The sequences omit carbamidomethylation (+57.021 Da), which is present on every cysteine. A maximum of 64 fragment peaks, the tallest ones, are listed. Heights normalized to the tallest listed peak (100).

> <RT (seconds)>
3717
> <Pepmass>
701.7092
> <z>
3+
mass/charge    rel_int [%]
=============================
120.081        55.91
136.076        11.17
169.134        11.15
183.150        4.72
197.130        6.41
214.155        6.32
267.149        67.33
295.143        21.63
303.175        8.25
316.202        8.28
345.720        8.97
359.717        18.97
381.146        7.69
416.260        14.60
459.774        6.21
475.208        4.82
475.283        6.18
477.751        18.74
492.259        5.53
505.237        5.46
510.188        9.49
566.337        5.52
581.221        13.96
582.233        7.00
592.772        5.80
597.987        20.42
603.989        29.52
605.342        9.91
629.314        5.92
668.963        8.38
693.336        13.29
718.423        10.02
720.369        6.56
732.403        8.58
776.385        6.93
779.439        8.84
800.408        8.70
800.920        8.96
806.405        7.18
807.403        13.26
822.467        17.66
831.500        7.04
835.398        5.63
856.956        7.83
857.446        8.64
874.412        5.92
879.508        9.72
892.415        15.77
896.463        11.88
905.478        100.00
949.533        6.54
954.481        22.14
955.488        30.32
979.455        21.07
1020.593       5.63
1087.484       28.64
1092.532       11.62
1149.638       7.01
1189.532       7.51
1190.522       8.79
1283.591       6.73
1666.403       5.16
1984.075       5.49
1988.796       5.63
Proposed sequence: KFQYLVVAAEPYESIAFK, 0.90
Mods: none; Elemental formula: C102H151N21O27; Calculated monoisotopic mass: 2102.1088 Da; Precursor mass error: -1.5 ppm; Matched intensity: 29%; Observed mass: 2102.106 Da; Residues whose order the peaks leave open: K1-V6, V7-A8, Y12-A16, F17-K18
Matched peaks: 120.081: immonium F; 136.076: immonium Y; 475.283: b8++; 477.751: y8++; 779.439: b6+; 857.446: y7+; 896.463: b16-H2O++; 905.478: b16++; 954.481: y8+; 1020.593: b9+; 1149.638: b10+

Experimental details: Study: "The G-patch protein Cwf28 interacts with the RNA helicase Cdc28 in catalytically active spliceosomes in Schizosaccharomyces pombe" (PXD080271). Sampled organism(s): Schizosaccharomyces pombe. Recorded for this sample: strain: h- cwf28-TAP::KanMX4; genotype: Cwf28 C-terminally TAP-tagged; material: tandem affinity purification eluate from cells; treatment: bait: Cwf28-TAP; medium: YE + 5S, 32 °C; extract: tandem affinity purification, tryptic digest. The proteins were cleaved with trypsin. Spectra from LTQ Orbitrap Elite, fragmentation method HCD.